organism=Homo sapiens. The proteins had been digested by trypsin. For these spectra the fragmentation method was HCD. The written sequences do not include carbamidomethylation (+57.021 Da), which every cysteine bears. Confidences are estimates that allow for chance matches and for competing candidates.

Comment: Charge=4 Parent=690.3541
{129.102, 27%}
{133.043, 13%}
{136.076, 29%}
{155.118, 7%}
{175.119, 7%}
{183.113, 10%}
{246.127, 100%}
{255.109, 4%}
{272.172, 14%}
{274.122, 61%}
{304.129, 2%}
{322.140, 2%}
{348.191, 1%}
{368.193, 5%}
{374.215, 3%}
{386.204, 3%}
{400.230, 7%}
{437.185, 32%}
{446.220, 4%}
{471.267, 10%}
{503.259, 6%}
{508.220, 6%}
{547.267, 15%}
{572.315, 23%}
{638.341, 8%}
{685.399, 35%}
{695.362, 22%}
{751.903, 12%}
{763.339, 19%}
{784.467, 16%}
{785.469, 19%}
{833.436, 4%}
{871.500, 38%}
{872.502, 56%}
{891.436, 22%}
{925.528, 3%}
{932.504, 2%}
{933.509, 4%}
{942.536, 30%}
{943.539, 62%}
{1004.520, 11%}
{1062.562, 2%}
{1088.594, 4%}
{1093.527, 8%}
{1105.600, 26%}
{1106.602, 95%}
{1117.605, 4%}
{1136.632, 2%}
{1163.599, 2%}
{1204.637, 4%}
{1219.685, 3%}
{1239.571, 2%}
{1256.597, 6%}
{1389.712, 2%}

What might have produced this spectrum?
IKLHQEDNDYINASLIKMEEAQR, 99%

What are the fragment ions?
mz,ion
136.076,Imm-Y
175.119,y(1)
374.215,y(3)
386.204,INAS internal
446.220,y(7)(2+)
503.259,y(4)
547.267,b(9)(2+)
638.341,y(11)(2+)
695.362,y(12)(2+)
751.903,y(13)(2+)
763.339,y(6)
833.436,y(14)(2+)
891.436,y(7)
1004.520,y(8)
1093.527,b(9)
1117.605,y(9)
1204.637,y(10)
1239.571,b(10)-NH3
1256.597,b(10)
1389.712,y(12)

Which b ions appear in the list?
b9 and b10.

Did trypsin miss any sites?
2 in total, after K2 and K17.

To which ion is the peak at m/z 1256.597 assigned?
The annotation at m/z 1256.597 is b(10), which stands for the first 10 residues (IKLHQEDNDY), charge 1+.